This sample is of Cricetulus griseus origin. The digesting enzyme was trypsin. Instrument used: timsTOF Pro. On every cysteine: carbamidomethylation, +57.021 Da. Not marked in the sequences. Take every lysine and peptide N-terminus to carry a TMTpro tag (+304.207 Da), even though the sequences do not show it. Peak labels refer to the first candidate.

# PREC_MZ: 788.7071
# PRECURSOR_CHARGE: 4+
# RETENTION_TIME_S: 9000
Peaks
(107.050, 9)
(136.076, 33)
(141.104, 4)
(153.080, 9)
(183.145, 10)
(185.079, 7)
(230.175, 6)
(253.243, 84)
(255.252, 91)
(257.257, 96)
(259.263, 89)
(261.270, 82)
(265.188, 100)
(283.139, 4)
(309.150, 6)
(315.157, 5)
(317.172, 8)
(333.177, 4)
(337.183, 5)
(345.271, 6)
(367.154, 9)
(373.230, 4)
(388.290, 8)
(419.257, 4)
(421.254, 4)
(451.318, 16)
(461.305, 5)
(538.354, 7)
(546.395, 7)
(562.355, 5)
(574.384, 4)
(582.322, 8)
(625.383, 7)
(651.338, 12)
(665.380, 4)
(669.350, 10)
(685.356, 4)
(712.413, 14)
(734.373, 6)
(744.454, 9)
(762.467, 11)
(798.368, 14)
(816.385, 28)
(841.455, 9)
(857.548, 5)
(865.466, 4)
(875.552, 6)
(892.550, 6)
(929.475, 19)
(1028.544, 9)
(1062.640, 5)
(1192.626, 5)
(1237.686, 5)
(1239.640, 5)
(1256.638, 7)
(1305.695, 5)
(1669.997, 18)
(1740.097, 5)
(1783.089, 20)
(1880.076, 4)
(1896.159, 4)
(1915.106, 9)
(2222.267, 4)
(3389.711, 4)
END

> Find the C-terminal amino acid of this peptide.
K, lysine.

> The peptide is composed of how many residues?
It contains 20 residues.

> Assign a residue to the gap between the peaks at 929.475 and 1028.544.
The gap equals 99.069 and corresponds to valine (V), which has a residue mass of 99.068.

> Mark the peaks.
451.318 is y1, 538.354 is y2, 625.383 is y3, 712.413 is y4, 841.455 is y5, 1237.686 is y9, 1669.997 is y10, 1783.089 is y11, 1896.159 is y12, 1062.640 is y14++, 419.257 is b1, 582.322 is b2, 669.350 is b3, 816.385 is b4, 929.475 is b5, 1028.544 is b6, 1256.638 is b8, 1915.106 is b11, 651.338 is b3-H2O, 798.368 is b4-H2O, 1192.626 is b8-CH4SO, 136.076 is Imm-Y

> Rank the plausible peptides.
NYSM[Oxidation]IVNNLLKPISVESSSK
Est. probability: 90%

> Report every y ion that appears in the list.
y1, y2, y3, y4, y5, y9, y10, y11, y12 and y14.

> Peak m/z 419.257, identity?
Ion b1 is the peak at m/z 419.257: the first residue (N), charge 1+.